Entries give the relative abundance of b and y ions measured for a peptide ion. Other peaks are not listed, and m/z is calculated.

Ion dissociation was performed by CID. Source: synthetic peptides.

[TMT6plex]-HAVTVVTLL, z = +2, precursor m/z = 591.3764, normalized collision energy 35
245.186 : 7 y2
346.234 : 10 y3
369.229 : 10 b5^2
418.763 : 33 b6^2
445.302 : 7 y4
469.287 : 100 b7^2
525.829 : 47 b8^2
537.335 : 7 b3
638.382 : 3 b4
737.451 : 17 b5
836.519 : 40 b6
937.567 : 13 b7

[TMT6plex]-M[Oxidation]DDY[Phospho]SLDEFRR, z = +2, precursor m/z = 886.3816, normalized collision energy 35
331.220 : 1 y2
377.206 : 3 b1
418.225 : 1 y6^2
478.288 : 11 y3
492.233 : 20 b2
607.260 : 99 b3
722.358 : 5 y5
799.326 : 5 b10^2
835.442 : 5 y6
850.289 : 4 b4
922.474 : 3 y7
1050.405 : 6 b6
1165.504 : 100 y8
1280.531 : 27 y9
1294.475 : 8 b8
1395.558 : 4 y10
1441.543 : 1 b9
1597.644 : 9 b10

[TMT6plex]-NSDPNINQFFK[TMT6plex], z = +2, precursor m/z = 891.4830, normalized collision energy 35
344.213 : 5 b1
376.276 : 8 y1
431.245 : 5 b2
523.344 : 8 y2
546.272 : 89 b3
670.413 : 7 y3
757.368 : 5 b5
798.471 : 4 y4
870.452 : 9 b6
912.514 : 9 y5
984.495 : 4 b7
1025.598 : 3 y6
1112.553 : 4 b8
1139.641 : 1 y7
1236.694 : 100 y8
1259.622 : 5 b9
1351.721 : 3 y9
1406.690 : 6 b10
1438.753 : 3 y10

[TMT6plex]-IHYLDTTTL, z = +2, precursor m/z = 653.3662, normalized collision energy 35
233.150 : 4 y2
334.197 : 2 y3
343.254 : 2 b1
378.734 : 3 b4^2
435.245 : 2 y4
436.247 : 9 b5^2
480.313 : 18 b2
482.243 : 1 y8^2
486.771 : 21 b6^2
537.295 : 12 b7^2
550.272 : 3 y5
587.819 : 100 b8^2
643.377 : 22 b3
663.356 : 1 y6
756.461 : 12 b4
826.419 : 2 y7
871.488 : 10 b5
963.478 : 2 y8
972.535 : 7 b6
1073.583 : 5 b7

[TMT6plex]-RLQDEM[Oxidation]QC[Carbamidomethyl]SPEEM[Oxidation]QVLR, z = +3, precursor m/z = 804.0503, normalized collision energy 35
371.724 : 100 b4^2
436.245 : 25 b5^2
509.255 : 25 y8^2
653.808 : 25 b8^2
697.324 : 50 b9^2
742.441 : 25 b4
874.893 : 25 b12^2
1017.503 : 50 y8
1018.519 : 25 b6
1104.535 : 25 y9

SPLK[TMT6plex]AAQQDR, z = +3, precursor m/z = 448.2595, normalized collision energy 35
175.119 : 6 y1
185.092 : 5 b2
273.635 : 2 y4^2
290.146 : 3 y2
298.176 : 12 b3
309.154 : 2 y5^2
328.221 : 100 b4^2
344.672 : 2 y6^2
363.739 : 37 b5^2
399.258 : 50 b6^2
418.204 : 19 y3
463.287 : 10 b7^2
523.301 : 60 y7^2
527.316 : 4 b8^2
546.263 : 80 y4
579.843 : 32 y8^2
584.830 : 11 b9^2
617.300 : 48 y5
628.370 : 3 y9^2
655.434 : 3 b4
688.337 : 49 y6
797.508 : 2 b6